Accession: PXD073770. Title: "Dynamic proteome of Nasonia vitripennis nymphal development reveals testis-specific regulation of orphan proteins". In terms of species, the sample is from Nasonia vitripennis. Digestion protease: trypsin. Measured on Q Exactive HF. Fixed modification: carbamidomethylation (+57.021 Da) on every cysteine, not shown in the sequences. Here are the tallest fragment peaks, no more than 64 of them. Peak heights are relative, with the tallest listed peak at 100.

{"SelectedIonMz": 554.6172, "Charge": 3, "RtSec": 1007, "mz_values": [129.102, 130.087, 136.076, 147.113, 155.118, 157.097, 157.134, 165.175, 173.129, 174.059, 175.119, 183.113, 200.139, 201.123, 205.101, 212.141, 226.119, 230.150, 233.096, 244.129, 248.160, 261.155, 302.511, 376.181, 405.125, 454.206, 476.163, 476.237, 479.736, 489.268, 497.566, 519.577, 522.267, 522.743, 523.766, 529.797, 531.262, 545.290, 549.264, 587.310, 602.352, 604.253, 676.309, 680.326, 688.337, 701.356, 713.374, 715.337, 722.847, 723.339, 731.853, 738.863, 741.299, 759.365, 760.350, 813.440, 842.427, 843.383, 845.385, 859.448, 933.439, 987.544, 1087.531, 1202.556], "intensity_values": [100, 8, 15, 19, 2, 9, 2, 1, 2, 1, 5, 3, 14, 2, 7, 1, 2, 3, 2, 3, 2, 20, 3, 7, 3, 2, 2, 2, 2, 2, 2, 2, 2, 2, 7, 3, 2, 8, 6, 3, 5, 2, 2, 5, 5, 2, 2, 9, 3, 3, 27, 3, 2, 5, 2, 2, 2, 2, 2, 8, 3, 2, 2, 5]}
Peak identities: {"y1": 147.113, "y2": 261.155, "y3": 376.181, "y4": 489.268, "y5": 602.352, "y7": 859.448, "y8": 987.544, "y9^2": 529.797, "y10^2": 587.310, "y12^2": 688.337, "y13^2": 731.853, "b2": 200.139, "b6": 604.253, "y1-H2O": 129.102, "y1-NH3": 130.087, "y2-NH3": 244.129, "y6-NH3": 713.374, "y7-NH3": 842.427, "y13-H2O^2": 722.847, "y13-NH3^2": 723.339, "b2-NH3": 183.113, "int. SSDD": 405.125}
Possible peptides:
  AKSSDDAKEQLIDNK: 99%
Mods: none
Monoisotopic mass: 1660.8268 Da
Intensity explained: 63%
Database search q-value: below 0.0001